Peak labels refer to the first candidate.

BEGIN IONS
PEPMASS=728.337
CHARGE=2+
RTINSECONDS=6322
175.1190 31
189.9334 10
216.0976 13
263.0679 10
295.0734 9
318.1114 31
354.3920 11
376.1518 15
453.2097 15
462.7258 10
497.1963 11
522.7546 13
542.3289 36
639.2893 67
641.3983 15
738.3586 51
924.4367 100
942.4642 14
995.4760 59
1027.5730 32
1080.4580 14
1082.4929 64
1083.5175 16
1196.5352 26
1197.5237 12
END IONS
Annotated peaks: 924.4367 y6, 639.2893 y4, 995.4760 y7, 738.3586 y5, 175.1190 y1, 453.2097 y3, 216.0976 internal-TN, 462.7258 y6^2+
Assignment: ASTNSAWVWYDR (0.99)
Formula: C66H90N18O20
Calculated monoisotopic mass: 1454.6579 Da
Bonds covered: 6 of 11
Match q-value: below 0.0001
Source protein: Ferredoxin oxidoreductase 2 subunit ForD (forD2, O67232)
Position in protein: 34-45
Species: Aquifex aeolicus

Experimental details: The origin of the sample is Aquifex aeolicus. Shotgun proteomic profiling of the chemolithoautotrophic hyperthermophile Aquifex aeolicus grown on hydrogen, thiosulfate and CO2, to check which carbon fixation enzymes (reverse TCA cycle, putative Wood-Ljungdahl-like pathway) are produced. These two runs are duplicate total-protein extracts prepared with the S-Trap method; there is no experimental contrast. Conditions of this sample: strain: VF5; material: cells; medium: SME mineral medium with H2/CO2 and thiosulfate; time: late exponential phase; extract: soluble fraction. The digestion used trypsin. Fragment spectra were generated by HCD and measured on Q Exactive.